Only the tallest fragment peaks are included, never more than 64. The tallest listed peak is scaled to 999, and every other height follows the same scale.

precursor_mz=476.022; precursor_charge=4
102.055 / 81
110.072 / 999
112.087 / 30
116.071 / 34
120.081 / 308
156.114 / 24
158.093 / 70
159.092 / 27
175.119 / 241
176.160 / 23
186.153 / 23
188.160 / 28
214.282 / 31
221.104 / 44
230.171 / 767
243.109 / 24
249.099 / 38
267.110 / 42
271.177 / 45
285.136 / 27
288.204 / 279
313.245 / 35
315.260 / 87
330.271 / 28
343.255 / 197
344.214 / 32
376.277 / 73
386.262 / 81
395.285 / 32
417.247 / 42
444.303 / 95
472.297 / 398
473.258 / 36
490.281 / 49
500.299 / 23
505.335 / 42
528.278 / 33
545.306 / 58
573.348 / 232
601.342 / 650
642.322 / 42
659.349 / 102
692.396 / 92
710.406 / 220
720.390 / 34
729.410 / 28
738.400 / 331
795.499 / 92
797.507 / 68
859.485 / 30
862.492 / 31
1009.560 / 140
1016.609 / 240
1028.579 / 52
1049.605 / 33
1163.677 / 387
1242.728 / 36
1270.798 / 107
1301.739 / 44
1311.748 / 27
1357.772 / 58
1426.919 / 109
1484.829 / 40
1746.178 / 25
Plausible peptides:
#1 (tmt)-LEEHFK(tmt)NQELR [high, 99%]
PTMs: a TMT 6/10/11-plex tag on the N-terminus and a TMT 6/10/11-plex tag on K6 | Formula: C79[13C]8H139N21[15N]2O24 | Calculated monoisotopic mass: 1900.0572 Da | Intensity explained: 81% | Backbone bonds with an ion: 10 of 10 | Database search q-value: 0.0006 | Protein: Importin-5 (IPO5, O00410) | Position in protein: 801-811 | Measured neutral mass: 1900.059 Da | Order not shown by the fragments: none
Marked peaks: 102.06 Imm-E, 110.07 Imm-H, 112.09 Imm-R-17, 120.08 Imm-F, 158.09 y1-17, 175.12 y1, 230.17 whole tag, 243.11 internal NQ, 249.10 internal EH-18, 267.11 internal EH, 271.18 y2-17, 285.14 internal HF, 288.20 y2, 315.26 a1, 343.26 b1, 417.25 y3, 444.30 a2, 472.30 b2, 500.30 y6-17(2+), 505.34 internal FK(tmt), 528.28 y4-17, 545.31 y4, 573.35 a3, 601.34 b3, 642.32 y5-17, 659.35 y5, 710.41 a4, 720.39 b4-18, 729.41 internal K(tmt)NQE, 738.40 b4, 1016.61 y6, 1163.68 y7, 1242.73 b6, 1484.83 b8

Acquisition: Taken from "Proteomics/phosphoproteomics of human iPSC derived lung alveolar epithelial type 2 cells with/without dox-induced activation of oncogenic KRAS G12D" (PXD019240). This one is from Homo sapiens. Recorded for this sample: strain: iPSC line with NKX2-1 GFP and SFTPC tdTomato reporters; material: iPSC-derived alveolar epithelial type 2 cells; genotype: doxycycline-inducible KRAS G12D in AAVS1; extract: whole proteome; tmt mix: doxycycline vs vehicle. The digesting enzyme was trypsin. Source instrument: Q Exactive HF-X. Note that fragments of known charge are reported as if singly charged.